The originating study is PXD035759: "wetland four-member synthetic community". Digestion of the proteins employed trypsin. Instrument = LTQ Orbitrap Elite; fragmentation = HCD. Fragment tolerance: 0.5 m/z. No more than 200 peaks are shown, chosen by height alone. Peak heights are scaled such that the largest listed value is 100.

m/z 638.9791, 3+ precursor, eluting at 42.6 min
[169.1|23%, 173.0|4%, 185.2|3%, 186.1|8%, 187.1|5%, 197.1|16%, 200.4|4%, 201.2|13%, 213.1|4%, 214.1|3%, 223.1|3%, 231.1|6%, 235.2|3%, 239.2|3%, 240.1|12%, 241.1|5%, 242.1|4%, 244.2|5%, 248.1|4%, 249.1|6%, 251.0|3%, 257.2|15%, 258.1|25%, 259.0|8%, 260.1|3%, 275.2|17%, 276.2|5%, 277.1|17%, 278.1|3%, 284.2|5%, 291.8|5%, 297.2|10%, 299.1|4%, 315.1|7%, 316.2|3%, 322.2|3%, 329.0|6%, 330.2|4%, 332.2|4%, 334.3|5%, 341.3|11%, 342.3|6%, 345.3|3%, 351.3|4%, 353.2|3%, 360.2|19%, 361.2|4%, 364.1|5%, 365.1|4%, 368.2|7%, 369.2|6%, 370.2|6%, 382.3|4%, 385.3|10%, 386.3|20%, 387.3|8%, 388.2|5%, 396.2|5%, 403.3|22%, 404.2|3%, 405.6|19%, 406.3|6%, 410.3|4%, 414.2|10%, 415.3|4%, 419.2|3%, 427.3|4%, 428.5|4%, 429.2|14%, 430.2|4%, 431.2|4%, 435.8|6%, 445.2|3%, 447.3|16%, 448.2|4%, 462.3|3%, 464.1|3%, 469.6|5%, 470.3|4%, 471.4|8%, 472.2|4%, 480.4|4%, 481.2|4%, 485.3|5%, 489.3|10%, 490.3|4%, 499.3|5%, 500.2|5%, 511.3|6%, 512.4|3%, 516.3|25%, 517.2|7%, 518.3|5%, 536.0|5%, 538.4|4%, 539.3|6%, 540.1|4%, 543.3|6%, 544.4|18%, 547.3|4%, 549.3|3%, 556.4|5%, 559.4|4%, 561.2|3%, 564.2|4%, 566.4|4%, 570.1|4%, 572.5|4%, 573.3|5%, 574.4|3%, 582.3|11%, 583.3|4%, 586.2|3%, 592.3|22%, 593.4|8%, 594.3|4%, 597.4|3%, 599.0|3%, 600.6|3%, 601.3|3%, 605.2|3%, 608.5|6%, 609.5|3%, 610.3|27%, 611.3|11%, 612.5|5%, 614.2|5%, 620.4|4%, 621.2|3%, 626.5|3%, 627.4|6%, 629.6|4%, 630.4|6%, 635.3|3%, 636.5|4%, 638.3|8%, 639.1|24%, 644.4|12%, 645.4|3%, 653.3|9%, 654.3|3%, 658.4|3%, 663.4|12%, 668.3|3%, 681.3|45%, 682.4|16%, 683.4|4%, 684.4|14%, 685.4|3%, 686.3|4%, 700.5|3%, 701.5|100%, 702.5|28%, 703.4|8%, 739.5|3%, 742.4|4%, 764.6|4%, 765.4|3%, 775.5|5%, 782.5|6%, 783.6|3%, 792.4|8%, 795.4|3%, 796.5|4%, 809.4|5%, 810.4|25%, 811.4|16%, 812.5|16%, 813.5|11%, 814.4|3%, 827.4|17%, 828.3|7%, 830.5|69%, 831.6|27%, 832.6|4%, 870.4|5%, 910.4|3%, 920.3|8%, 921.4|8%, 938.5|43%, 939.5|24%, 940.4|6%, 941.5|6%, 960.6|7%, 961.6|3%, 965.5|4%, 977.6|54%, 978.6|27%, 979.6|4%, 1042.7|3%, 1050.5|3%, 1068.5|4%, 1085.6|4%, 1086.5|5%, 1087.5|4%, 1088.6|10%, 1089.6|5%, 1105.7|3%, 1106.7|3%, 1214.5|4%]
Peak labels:
m/z 275.2: y2 +QK
m/z 403.3: y3 +Q
m/z 516.3: y4 +L
m/z 644.4: y5 +Q
m/z 701.5: y6 +G
m/z 830.5: y7 +E
m/z 977.6: y8 +F
m/z 489.3: y8(2+)
m/z 197.1: b2 +PV
m/z 360.2: b3 +Y
m/z 447.3: b4 +S
m/z 610.3: b5 +Y
m/z 681.3: b6 +A
m/z 810.4: b7 +E
m/z 938.5: b8 +Q
m/z 1085.6: b9 +F
m/z 1214.5: b10 +E
m/z 257.2: y2-H2O
m/z 385.3: y3-H2O
m/z 386.3: y3-NH3
m/z 684.4: y6-NH3
m/z 1088.6: y9-NH3
m/z 544.4: y9-H2O(2+)
m/z 429.2: b4-H2O
m/z 592.3: b5-H2O
m/z 663.4: b6-H2O
m/z 792.4: b7-H2O
m/z 169.1: a2
m/z 582.3: a5
m/z 653.3: y11(2+) or a6
m/z 361.2: b3 13C
m/z 404.2: y3 13C
m/z 430.2: b4-H2O 13C
m/z 448.2: b4 13C
m/z 517.2: y4 13C
m/z 593.4: b5-H2O 13C
m/z 611.3: b5 13C
m/z 645.4: y5 13C
m/z 682.4: b6 13C
m/z 685.4: y6-NH3 13C
m/z 702.5: y6 13C
m/z 811.4: b7 13C
m/z 831.6: y7 13C
m/z 939.5: b8 13C
m/z 978.6: y8 13C
m/z 1089.6: y9-NH3 13C
Likeliest peptide: PVYSYAEQFEGQLQQK
Conf.: 99%
Chemical formula: C87H127N21O28 | Calculated monoisotopic mass: 1913.9159 Da | Share of listed intensity explained: 52% | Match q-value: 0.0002 | Precursor neutral mass: 1913.915 Da